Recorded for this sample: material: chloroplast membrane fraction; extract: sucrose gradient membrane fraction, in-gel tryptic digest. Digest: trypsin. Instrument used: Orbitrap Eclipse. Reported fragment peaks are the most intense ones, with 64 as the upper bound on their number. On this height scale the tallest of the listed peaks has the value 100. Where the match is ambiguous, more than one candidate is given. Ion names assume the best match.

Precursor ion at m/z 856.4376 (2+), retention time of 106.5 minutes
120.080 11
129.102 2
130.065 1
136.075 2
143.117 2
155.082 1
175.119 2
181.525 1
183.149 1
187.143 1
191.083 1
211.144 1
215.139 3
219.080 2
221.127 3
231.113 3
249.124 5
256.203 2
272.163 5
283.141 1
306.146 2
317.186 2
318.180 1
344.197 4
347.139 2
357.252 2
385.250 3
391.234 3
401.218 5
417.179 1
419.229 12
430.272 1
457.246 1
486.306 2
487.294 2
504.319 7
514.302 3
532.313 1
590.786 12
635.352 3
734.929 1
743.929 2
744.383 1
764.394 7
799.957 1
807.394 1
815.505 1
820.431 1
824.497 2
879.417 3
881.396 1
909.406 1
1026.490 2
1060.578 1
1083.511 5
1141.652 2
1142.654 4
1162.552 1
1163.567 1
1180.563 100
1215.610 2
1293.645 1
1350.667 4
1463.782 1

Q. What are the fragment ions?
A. immonium F = 120.080, immonium Y = 136.075, internal-PG = 155.082, y1+ = 175.119, internal-IP-CO = 183.149, internal-TL-CO = 187.143, internal-IP = 211.144, internal-TL = 215.139, a2+ = 221.127, b2-H2O+ = 231.113, b2+ = 249.124, internal-TLG = 272.163, b3-H2O+ = 344.197, a4+ = 391.234, b4-H2O+ = 401.218, internal-PGFD = 417.179, b4+ = 419.229, a5+ = 504.319, b5-H2O+ = 514.302, b5+ = 532.313, y10++ = 590.786, y5+ = 635.352, y6+ = 764.394, y7+ = 879.417, y8+ = 1026.490, y9+ = 1083.511, y10-H2O+ = 1162.552, y10+ = 1180.563, y11+ = 1293.645, y12+ = 1350.667

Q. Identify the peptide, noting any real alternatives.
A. {"FTLGIPGFDESYLPR": "very high, 99%"}

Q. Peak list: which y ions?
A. y1, y5, y6, y7, y8, y9, y10, y11 and y12.

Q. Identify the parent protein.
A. Protein COFACTOR ASSEMBLY OF COMPLEX C SUBUNIT B ccb2 (KIW84_013222, A0A9D5GXE5, Pisum sativum), residues 61 to 75.